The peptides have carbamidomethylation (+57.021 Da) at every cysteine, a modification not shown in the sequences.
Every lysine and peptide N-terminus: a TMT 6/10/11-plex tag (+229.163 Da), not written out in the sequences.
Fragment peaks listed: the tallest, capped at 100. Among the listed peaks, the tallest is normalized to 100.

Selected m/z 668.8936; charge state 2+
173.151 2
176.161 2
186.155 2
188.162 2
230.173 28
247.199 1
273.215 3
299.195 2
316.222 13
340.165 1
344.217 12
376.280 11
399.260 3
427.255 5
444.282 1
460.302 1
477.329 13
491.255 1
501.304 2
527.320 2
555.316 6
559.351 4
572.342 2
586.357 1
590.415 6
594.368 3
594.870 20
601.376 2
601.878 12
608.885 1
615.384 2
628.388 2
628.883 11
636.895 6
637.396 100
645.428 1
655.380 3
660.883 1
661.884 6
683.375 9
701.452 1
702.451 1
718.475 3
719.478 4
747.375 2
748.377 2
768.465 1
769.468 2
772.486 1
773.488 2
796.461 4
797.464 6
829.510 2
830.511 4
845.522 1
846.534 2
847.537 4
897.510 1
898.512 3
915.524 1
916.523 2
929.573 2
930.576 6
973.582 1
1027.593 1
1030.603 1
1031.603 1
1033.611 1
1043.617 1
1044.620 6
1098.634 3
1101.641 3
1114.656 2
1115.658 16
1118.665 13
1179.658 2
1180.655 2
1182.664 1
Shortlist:
  NM[Oxidation]QQITK	confident, 99%
Chemical formula: C51[13C]8H103N13[15N]2O17S | Precursor error: +10.5 ppm | Share of listed intensity explained: 31% | Bond coverage: 6 of 6 | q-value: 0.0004 | Protein match: ATP synthase gamma chain (atpG, B8FZ35) | Location: 16-22 | Species: Desulfitobacterium hafniense | Observed mass: 1335.773 Da
Assigned peaks: 230.173: intact tag, 316.222: a1, 344.217: b1, 376.280: y1, 427.255: b2-64, 460.302: y2-17, 477.329: y2, 491.255: b2, 555.316: b3-64, 590.415: y3, 636.895: parent-64^2, 683.375: b4-64, 701.452: y4-17, 718.475: y4, 747.375: b4, 796.461: b5-64, 829.510: y5-17, 846.534: y5, 897.510: b6-64, 929.573: y6-64

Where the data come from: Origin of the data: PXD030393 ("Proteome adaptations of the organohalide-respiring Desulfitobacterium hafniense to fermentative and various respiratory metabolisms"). Sample from Desulfitobacterium hafniense DCB-2. Experimental condition: strain: DCB-2; material: cells; extract: OFF-Gel peptide fraction; fraction: 12. Protease: trypsin. The peptide ions were fragmented by HCD; the mass spectrometer was Orbitrap Fusion Lumos.